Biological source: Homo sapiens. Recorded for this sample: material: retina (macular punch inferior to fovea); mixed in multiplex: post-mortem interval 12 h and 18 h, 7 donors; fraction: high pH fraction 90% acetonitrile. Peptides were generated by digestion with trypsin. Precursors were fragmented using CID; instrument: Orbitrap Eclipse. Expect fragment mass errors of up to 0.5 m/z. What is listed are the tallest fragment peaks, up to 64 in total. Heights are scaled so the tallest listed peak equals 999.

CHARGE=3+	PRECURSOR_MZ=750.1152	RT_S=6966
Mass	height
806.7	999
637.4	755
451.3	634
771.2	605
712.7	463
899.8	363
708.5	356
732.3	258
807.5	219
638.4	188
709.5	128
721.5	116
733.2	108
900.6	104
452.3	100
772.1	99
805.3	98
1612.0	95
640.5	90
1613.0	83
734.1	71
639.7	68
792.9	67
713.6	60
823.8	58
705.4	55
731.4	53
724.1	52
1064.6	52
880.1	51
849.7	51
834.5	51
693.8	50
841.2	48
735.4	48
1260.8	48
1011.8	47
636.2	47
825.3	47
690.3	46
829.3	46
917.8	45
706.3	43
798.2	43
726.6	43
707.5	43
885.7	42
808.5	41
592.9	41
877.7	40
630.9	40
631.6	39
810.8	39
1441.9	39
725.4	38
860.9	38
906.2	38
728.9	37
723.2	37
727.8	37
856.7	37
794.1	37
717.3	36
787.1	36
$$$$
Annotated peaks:
mz,ion
806.7,b15++
637.4,y2
451.3,y1
771.2,b14++
712.7,b13-H2O++
899.8,b16++
708.5,y3
807.5,y4
638.4,y2 13C
721.5,b13++
452.3,y1 13C
805.3,y11++
1612.0,b15
640.5,b6 or y8-H2O++
1613.0,b15 13C
1064.6,b10
1260.8,b12-H2O
1011.8,y15++
808.5,y4 13C
592.9,y7++
630.9,b12-H2O++
1441.9,b13
Putative peptide: LLIVSNPVDILTYVAWK(+304.21) (confidence 90%)
Mods: a TMTpro tag on K17
Elemental formula: C102[13C]7H175N21[15N]2O27
Monoisotopic mass: 2247.3203 Da
Error: +1.5 ppm
Share of listed intensity explained: 69%
Bonds covered: 7 of 16
Observed mass: 2247.324 Da
Order not fixed by the main ion series: I3-N6, P7-I10, L11-Y13